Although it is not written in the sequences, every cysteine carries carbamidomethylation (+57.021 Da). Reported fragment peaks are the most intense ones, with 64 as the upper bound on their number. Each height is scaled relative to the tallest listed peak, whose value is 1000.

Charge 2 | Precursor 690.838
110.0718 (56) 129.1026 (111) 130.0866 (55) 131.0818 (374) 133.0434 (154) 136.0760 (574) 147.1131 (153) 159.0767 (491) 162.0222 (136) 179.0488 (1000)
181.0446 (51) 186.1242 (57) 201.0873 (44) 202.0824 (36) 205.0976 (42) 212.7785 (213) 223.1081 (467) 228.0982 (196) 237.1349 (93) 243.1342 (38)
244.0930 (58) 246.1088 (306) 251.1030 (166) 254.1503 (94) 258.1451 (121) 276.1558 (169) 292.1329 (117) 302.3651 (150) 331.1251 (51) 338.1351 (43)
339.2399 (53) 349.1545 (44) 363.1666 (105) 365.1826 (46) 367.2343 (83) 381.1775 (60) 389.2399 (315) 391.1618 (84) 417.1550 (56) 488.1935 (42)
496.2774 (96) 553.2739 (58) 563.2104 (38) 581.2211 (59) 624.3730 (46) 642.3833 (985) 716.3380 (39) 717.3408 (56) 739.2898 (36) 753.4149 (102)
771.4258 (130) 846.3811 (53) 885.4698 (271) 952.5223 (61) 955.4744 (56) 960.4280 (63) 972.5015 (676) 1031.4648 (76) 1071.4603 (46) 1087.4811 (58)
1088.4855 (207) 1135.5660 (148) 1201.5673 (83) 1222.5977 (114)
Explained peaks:
147.1131 y1+ +K
276.1558 y2+ +E
389.2399 y3+ +I
642.3833 y6+ +PGV
771.4258 y7+ +E
885.4698 y8+ +N
972.5015 y9+ +S
1135.5660 y10+ +Y
1222.5977 y11+ +S
159.0767 b2+ +SA
246.1088 b3+ +S
739.2898 b7+
129.1026 y1-H2O+
130.0866 y1-NH3+
258.1451 y2-H2O+
624.3730 y6-H2O+
753.4149 y7-H2O+
955.4744 y9-NH3+
228.0982 b3-H2O+
391.1618 b4-H2O+
1088.4855 b11-NH3+
131.0818 a2+
202.0824 internal SN
223.1081 internal SY-CO
243.1342 internal IE
244.0930 internal NE
251.1030 internal SY
254.1503 internal PGV
331.1251 internal SNE
338.1351 internal SYS
367.2343 internal PGVI
496.2774 internal PGVIE
136.0760 imm Y
Top hit: SASYSNEPGVIEK
Conf.: 99%
Share of listed intensity explained: 68% | Bond coverage: 9 of 12 | Measured neutral mass: 1379.661 Da | Order taken from the database: S1-A2, P8-V10

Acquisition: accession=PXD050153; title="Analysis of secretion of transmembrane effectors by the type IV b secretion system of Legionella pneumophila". Sample origin: Legionella pneumophila. The protease used was trypsin. Fragmentation was carried out by HCD, with Q Exactive as the instrument.